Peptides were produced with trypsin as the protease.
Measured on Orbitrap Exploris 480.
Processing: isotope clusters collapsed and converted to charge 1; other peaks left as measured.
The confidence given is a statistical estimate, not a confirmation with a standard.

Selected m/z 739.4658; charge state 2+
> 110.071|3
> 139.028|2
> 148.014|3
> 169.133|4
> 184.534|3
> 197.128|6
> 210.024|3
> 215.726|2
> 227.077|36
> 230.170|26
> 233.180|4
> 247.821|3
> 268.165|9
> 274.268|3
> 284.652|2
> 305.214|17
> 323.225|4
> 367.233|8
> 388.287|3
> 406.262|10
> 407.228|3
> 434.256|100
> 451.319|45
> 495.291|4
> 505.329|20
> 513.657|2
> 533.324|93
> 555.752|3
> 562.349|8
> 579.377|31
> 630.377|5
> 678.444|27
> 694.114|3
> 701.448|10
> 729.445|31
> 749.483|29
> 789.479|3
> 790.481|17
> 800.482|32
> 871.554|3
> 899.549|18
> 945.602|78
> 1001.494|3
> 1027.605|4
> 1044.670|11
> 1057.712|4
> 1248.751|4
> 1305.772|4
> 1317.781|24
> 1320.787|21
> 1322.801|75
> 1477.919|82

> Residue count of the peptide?
A total of 8 residues.

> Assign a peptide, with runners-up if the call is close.
[+304.2071]-EVPVAVQK[+304.2071]
How sure: confident

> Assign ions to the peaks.
169.133,int VP-CO
197.128,int VP
268.165,int PVA
305.214,intact tag
367.233,int VPVA
406.262,a1
434.256,b1
451.319,y1
495.291,int PVAVQ
505.329,a2
533.324,b2
562.349,y2-NH3
579.377,y2
630.377,b3
678.444,y3
701.448,a4
729.445,b4
749.483,y4
800.482,b5
871.554,a6
899.549,b6
945.602,y6
1027.605,b7
1044.670,y7
1477.919,p

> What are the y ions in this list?
y1, y2, y3, y4, y6 and y7.

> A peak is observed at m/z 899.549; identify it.
m/z 899.549 = b6; the first 6 residues (EVPVAV), charge 1+.